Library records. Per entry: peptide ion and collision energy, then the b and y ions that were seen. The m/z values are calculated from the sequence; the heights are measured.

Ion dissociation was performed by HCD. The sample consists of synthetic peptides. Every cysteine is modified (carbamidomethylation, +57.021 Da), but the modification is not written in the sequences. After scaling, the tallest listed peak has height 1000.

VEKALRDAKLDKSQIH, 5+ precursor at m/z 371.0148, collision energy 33
(1011.595, 10) (b9),
(883.500, 40) (b8),
(840.457, 20) (y7),
(812.462, 10) (b7),
(727.373, 70) (y6),
(612.346, 80) (y5),
(528.302, 10) (b14+++),
(520.298, 20) (y9++),
(506.301, 70) (b9++),
(498.951, 110) (y13+++),
(484.780, 30) (y8++),
(484.251, 260) (y4),
(475.272, 30) (y12+++),
(442.253, 50) (b8++),
(428.250, 40) (b4),
(420.732, 120) (y7++),
(406.735, 50) (b7++),
(397.219, 40) (y3),
(364.190, 90) (y6++),
(357.213, 30) (b3),
(347.201, 50) (y9+++),
(323.522, 10) (y8+++),
(306.677, 80) (y5++),
(269.161, 190) (y2),
(229.118, 60) (b2),
(156.077, 1000) (y1)

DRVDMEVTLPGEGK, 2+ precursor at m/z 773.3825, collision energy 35
(1342.631, 40) (b12),
(1213.588, 30) (b11),
(1060.534, 120) (y10),
(1059.514, 300) (b9),
(946.430, 270) (b8),
(845.382, 110) (b7),
(800.451, 10) (y8),
(746.314, 190) (b6),
(715.869, 60) (y13++),
(701.383, 30) (y7),
(617.271, 30) (b5),
(600.335, 70) (y6),
(487.251, 1000) (y5),
(486.231, 180) (b4),
(473.719, 60) (b8++),
(423.195, 20) (b7++),
(390.198, 120) (y4),
(371.204, 30) (b3),
(333.177, 100) (y3),
(272.135, 30) (b2),
(204.134, 330) (y2),
(147.113, 150) (y1)

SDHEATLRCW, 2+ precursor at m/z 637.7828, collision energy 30
(935.440, 770) (y7),
(806.398, 810) (y6),
(735.361, 460) (y5),
(634.313, 260) (y4),
(594.267, 170) (y9++),
(540.205, 160) (b5),
(536.753, 1000) (y8++),
(535.738, 120) (b9++),
(521.229, 120) (y3),
(469.168, 290) (b4),
(365.128, 80) (y2),
(340.125, 470) (b3)